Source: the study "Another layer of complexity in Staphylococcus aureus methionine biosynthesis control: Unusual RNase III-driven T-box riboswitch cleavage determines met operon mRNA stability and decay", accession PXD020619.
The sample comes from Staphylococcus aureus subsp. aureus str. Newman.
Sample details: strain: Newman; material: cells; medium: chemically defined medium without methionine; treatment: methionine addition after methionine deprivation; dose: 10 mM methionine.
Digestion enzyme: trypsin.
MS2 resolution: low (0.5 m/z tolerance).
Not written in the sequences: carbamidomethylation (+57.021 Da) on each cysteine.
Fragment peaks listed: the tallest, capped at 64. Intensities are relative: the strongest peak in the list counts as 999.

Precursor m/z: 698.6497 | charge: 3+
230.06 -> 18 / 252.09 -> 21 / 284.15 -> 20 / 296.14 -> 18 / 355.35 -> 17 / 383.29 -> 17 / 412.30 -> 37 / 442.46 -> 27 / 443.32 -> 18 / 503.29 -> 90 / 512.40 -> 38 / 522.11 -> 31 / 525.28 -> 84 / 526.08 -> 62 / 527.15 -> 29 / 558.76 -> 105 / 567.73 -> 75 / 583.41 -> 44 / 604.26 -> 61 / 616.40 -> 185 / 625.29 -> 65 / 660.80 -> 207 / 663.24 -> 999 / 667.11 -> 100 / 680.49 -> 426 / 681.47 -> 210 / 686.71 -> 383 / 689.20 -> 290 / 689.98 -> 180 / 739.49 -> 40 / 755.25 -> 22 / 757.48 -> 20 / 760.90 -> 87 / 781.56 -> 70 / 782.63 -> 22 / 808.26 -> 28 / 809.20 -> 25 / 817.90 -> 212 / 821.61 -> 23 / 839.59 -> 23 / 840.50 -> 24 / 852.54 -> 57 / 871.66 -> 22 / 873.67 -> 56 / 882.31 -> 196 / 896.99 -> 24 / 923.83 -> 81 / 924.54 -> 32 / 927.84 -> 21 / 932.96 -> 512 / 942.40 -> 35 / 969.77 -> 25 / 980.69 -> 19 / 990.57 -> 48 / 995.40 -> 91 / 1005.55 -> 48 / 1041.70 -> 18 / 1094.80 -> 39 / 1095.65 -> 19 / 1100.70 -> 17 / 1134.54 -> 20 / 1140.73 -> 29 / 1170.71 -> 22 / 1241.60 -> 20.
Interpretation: NDTENTVADEPSIHEGTEK(+8)
Estimated confidence: 0.99
Molecular formula: C78[13C]6H132N22[15N]2O38
Calculated monoisotopic mass: 2092.9276 Da
Precursor error: -0.2 ppm
Bond coverage: 9 of 18
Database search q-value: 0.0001
Protein: Lysostaphin resistance protein A (lyrA, A0A0H3KA40)
Residues: 313-331
Protein's organism: Staphylococcus aureus
Order taken from the database: E4-N5, T6-A8, P11-S12, I13-T17, E18-K19
Peak assignments:
  230.06 b2
  284.15 y2
  503.29 y9 2+
  558.76 y10-H2O 2+
  567.73 y10 2+
  616.40 y11-H2O 2+ or y17-H2O 3+
  625.29 y11 2+
  660.80 y12 2+ or y18 3+
  760.90 y14 2+
  817.90 y15 2+ or b15-H2O 2+
  821.61 y7
  882.31 y16 2+
  923.83 y17-H2O 2+
  932.96 y17 2+
  942.40 b9-H2O
  990.57 y18 2+
  1005.55 y9
  1134.54 y10